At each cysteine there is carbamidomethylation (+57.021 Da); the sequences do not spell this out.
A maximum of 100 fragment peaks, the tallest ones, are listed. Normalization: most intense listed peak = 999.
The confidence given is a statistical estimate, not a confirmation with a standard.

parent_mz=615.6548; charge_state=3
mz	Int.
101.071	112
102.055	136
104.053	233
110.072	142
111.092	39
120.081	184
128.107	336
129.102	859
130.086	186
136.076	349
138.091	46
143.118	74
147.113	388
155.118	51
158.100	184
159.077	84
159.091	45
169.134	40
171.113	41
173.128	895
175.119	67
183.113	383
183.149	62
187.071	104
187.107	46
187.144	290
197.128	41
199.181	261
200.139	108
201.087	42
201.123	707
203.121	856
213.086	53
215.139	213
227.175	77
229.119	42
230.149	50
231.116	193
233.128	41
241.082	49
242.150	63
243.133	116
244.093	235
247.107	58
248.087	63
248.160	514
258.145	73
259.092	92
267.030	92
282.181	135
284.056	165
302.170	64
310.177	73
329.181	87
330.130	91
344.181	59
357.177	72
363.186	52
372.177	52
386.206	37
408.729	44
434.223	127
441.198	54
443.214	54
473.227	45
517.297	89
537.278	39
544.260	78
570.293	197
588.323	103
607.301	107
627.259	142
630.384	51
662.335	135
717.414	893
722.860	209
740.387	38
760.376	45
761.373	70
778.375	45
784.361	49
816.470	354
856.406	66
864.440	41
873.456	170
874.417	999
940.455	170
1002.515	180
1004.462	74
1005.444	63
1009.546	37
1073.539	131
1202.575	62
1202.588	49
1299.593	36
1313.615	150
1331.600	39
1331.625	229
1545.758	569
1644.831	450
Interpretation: VTVTLEEAKPDLDADTK
ID confidence: 0.99
PTMs: none; Calculated mass: 1843.9415 Da; Cleavages seen: 14 of 16; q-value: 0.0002; Protein: Microtubule-associated protein (map2, A0A8M3AW90); Location: 830-846; Taxon: Danio rerio; Stretches of unproven order: P10-D11, L12-D13
Explained peaks: 102.055 immonium E, 129.102 y1-18, 130.086 y1-17, 147.113 y1, 159.077 int. DA-28, 173.128 a2, 183.113 b2-18, 187.071 int. DA, 187.144 int. TL-28, 197.128 int. TL-18, 200.139 int. AK, 201.087 int. EA, 201.123 b2, 213.086 int. PD, 215.139 int. TL, 229.119 int. DL, 230.149 y2-18, 241.082 int. EE-18, 243.133 int. LE, 248.160 y2, 259.092 int. EE, 282.181 b3-18, 302.170 int. TVT, 329.181 int. EAK, 330.130 int. EEA, 344.181 int. TLE, 363.186 y3, 372.177 int. LEE, 434.223 y4, 441.198 int. PDLD, 443.214 int. LEEA, 473.227 int. TLEE, 537.278 y10^2+, 627.259 int. PDLDAD, 662.335 y6, 722.860 y13^2+, 856.406 y8-18, 864.440 y16-18^2+, 873.456 y16^2+, 874.417 y8, 1002.515 y9, 1073.539 y10, 1202.588 y11, 1313.615 y12-18, 1331.625 y12, 1545.758 y14, 1644.831 y15

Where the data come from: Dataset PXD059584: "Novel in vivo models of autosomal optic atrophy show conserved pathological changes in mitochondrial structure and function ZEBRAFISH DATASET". The origin of the sample is Danio rerio. The sample: material: larval heads. The enzyme used for digestion was trypsin. Data acquired on Q Exactive. Charge deconvolution was applied to those fragments whose charge was readable.